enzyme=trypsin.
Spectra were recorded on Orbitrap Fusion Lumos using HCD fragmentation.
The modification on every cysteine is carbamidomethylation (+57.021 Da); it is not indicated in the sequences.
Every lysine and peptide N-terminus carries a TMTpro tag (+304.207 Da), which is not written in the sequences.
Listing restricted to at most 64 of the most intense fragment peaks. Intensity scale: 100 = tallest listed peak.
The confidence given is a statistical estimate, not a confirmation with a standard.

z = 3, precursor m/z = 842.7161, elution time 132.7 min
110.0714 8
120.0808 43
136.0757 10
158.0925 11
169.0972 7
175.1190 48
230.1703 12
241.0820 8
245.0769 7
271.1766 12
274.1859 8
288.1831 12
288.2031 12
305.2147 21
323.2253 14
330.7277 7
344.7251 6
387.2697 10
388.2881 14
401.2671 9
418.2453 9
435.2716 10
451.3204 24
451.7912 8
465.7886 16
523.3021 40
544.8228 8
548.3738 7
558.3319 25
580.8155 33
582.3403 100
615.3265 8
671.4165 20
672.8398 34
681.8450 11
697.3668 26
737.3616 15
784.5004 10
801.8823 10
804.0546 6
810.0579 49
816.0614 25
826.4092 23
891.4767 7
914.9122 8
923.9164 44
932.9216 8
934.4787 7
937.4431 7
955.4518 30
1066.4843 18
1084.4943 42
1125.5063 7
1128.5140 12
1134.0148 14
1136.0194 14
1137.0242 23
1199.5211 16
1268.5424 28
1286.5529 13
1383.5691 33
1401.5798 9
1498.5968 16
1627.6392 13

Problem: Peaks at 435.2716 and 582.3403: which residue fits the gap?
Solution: Gap of 147.0687 observed, consistent with residue mass 147.0684 for phenylalanine (F).

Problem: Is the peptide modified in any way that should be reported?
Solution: Yes - phosphorylation on S8.

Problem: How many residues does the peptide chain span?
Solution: Its length is 17 residues.

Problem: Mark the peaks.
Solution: 582.3403 -> y4 | 810.0579 -> parent-98^3 | 175.1190 -> y1 | 923.9164 -> b13-98^2 | 120.0808 -> F immonium | 1084.4943 -> y8 | 523.3021 -> b6^2 | 672.8398 -> b9-98^2 | 1383.5691 -> y11-98 | 580.8155 -> b7^2 | 955.4518 -> y7 | 1268.5424 -> y10-98 | 697.3668 -> y5 | 558.3319 -> b2-17 | 826.4092 -> y6 | 305.2147 -> intact tag | 671.4165 -> b3-17 | 1066.4843 -> y8-18 | 465.7886 -> b5^2 | 1199.5211 -> y9 | 1498.5968 -> y12-98 | 737.3616 -> b10-98^2 | 1627.6392 -> y13-98 | 288.2031 -> y2 | 288.1831 -> b2^2 | 271.1766 -> y2-17 | 158.0925 -> y1-17 | 784.5004 -> b4-17 | 435.2716 -> y3 | 801.8823 -> b11-98^2 | 401.2671 -> b4^2 | 418.2453 -> y3-17 | 615.3265 -> b8-98^2 | 937.4431 -> y7-18 | 245.0769 -> ED internal | 344.7251 -> b3^2

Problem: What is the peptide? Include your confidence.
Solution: RNLLEDDS[Phospho]DEEEDFFLR (0.99)

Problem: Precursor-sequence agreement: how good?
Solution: The mass error is -0.8 ppm, as the calculated m/z is 842.7167.

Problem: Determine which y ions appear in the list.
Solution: y1, y2, y3, y4, y5, y6, y7, y8 and y9.

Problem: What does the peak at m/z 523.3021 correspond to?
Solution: The peak at m/z 523.3021 is b6^2: the first 6 residues (RNLLED), charge 2+.

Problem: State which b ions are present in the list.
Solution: b2, b3, b4, b5, b6 and b7.